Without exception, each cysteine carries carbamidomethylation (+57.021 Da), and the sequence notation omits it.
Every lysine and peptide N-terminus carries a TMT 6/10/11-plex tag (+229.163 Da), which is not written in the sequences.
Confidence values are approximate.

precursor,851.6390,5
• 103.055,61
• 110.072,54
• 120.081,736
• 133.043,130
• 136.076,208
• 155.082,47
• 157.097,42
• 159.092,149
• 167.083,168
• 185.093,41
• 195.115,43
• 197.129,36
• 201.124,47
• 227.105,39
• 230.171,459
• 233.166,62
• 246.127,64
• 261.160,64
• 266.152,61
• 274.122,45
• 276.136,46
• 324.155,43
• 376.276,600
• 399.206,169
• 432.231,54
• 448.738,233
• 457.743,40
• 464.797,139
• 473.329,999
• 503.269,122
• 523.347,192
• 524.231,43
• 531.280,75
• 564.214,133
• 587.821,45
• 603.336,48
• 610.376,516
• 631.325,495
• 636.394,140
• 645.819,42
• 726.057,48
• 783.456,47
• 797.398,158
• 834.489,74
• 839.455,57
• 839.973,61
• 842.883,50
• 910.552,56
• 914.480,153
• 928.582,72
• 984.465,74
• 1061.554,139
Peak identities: [(376.276, "y1 +K"), (473.329, "y2 +P"), (636.394, "y3 +Y"), (783.456, "y4 +F"), (432.231, "b2 +SD"), (503.269, "b3 +A"), (631.325, "b4 +Q"), (914.480, "b7 +PSV"), (1061.554, "b8 +F"), (797.398, "b6-H2O"), (157.097, "int. PS-CO"), (167.083, "int. PS-H2O"), (185.093, "int. PS"), (201.124, "int. SL"), (233.166, "int. FL-CO"), (246.127, "int. CI-CO"), (261.160, "int. FL"), (274.122, "int. CI"), (276.136, "int. FQ"), (110.072, "Imm-H"), (120.081, "Imm-F"), (133.043, "Imm-C(cam)"), (136.076, "Imm-Y"), (230.171, "whole tag")]
Peptide: SDAQPSVFLFQPSLDELHTGSASIVCILNDFYPK (0.90)
PTMs: only the fixed ones; Molecular formula: C188[13C]8H299N43[15N]2O58S; Error: -4.1 ppm; Explained intensity: 66%; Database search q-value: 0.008; Precursor neutral mass: 4253.159 Da

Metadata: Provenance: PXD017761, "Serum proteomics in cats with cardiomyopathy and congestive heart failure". Species of origin: Felis catus. The study looks for serum protein biomarkers of feline primary cardiomyopathy with congestive heart failure. Serum from cats with cardiomyopathy and congestive heart failure, cats with asymptomatic cardiomyopathy and healthy cats was compared by TMT-based quantitative proteomics. Each run is a TMT sixplex pool of five samples plus a pooled internal standard. Recorded for this sample: material: serum. The sample was digested using trypsin. The peptides were measured on Q Exactive.